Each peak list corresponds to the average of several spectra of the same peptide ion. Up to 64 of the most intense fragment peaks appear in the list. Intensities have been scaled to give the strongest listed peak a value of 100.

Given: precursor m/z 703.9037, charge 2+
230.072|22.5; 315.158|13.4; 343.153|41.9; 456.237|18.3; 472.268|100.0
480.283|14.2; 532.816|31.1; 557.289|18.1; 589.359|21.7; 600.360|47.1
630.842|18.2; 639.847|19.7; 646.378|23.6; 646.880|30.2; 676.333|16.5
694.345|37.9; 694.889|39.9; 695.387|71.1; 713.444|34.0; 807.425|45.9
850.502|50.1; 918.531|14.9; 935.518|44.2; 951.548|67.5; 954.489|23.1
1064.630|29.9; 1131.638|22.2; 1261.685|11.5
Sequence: DNILTHLKPVEK
Probability correct: 99%
Calculated mass: 1405.7929 Da
Explained intensity: 93%
Residues the ladder does not order: P9-V10
Peak assignments: 230.072 = b2; 315.158 = a3; 343.153 = b3; 456.237 = b4; 472.268 = y4; 480.283 = int(THLK); 532.816 = y9 2+; 557.289 = b5; 589.359 = y10 2+; 600.360 = y5; 630.842 = b11 2+; 646.378 = y11 2+; 646.880 = y11 2+ 13C; 676.333 = b6-H2O; 694.345 = b6; 694.889 = p-H2O 2+; 695.387 = p-NH3 2+; 713.444 = y6; 807.425 = b7; 850.502 = y7; 935.518 = b8; 951.548 = y8; 1064.630 = y9; 1131.638 = b10

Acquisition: Source species: Zea mays. The experiment used CID for fragmentation.